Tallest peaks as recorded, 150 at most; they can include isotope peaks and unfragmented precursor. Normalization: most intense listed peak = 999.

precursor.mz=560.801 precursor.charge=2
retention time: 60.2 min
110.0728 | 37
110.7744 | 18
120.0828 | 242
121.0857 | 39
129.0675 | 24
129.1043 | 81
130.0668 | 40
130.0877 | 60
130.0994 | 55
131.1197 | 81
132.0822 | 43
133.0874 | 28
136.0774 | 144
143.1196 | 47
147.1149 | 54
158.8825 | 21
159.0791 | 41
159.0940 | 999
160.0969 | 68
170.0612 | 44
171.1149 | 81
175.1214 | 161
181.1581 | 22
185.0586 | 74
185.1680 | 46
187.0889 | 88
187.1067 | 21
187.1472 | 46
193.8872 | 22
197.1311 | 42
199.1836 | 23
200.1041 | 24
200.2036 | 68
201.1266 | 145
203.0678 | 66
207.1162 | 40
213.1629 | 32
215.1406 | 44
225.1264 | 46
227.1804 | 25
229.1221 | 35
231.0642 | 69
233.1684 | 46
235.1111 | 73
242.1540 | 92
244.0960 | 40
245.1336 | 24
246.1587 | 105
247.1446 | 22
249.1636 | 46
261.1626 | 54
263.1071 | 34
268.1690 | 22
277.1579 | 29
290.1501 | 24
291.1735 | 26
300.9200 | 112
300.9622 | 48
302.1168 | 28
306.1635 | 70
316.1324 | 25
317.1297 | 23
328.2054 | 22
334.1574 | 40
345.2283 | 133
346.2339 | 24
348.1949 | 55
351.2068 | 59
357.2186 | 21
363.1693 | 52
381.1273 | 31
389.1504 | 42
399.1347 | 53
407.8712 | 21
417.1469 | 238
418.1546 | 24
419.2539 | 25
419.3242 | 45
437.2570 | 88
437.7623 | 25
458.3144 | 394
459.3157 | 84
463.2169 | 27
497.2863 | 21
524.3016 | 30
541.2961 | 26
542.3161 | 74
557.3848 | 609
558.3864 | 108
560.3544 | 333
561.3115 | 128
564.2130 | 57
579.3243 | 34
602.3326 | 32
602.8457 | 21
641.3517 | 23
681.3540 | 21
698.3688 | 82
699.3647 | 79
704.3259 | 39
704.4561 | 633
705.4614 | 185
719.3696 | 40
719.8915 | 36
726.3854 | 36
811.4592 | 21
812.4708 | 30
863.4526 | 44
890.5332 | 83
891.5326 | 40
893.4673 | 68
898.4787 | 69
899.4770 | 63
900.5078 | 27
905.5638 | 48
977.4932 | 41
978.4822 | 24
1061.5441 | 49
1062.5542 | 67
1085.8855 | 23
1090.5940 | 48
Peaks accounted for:
  175.1214 y1+
  246.1587 y2+
  345.2283 y3+
  458.3144 y4+
  557.3848 y5+
  704.4561 y6+
  890.5332 y7+
  231.0642 b2+
  417.1469 b3+
  564.2130 b4+
  328.2054 y3-NH3+
  437.2570 y7-NH3++
  399.1347 b3-H2O+
  203.0678 a2+
  389.1504 a3+
  143.1196 internal VA-CO
  171.1149 internal VA
  185.1680 internal VL-CO
  213.1629 internal VL
  302.1168 internal DW
  306.1635 internal WF-CO
  334.1574 internal WF
  120.0828 imm F
  159.0940 imm W
  121.0857 imm F iso1
  160.0969 imm W iso1
  346.2339 y3+ iso1
  437.7623 y7-NH3++ iso1
  459.3157 y4+ iso1
  558.3864 y5+ iso1
  705.4614 y6+ iso1
  891.5326 y7+ iso1
Sequence: DDWFVLVAR 99%
PTMs: none | Molecular formula: C53H77N13O14 | Monoisotopic mass: 1119.5713 Da | Matched intensity: 53% | Measured neutral mass: 1119.587 Da
Probable second peptide in the scan: IQAYIINHFLDGFK (3+, m/z 560.31): y1+ 147.1149, b2+ 242.1540, y3+ 351.2068, y5+ 579.3243, y7+ 863.4526, y8+ 977.4932

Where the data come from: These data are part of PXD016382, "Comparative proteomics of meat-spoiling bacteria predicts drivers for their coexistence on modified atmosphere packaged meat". Sample conditions: material: bacterial cells; medium: meat simulation medium; time: exponential growth phase. The peptides come from proteins digested with trypsin. The instrument in this experiment was Q Exactive HF-X; ions were fragmented by HCD.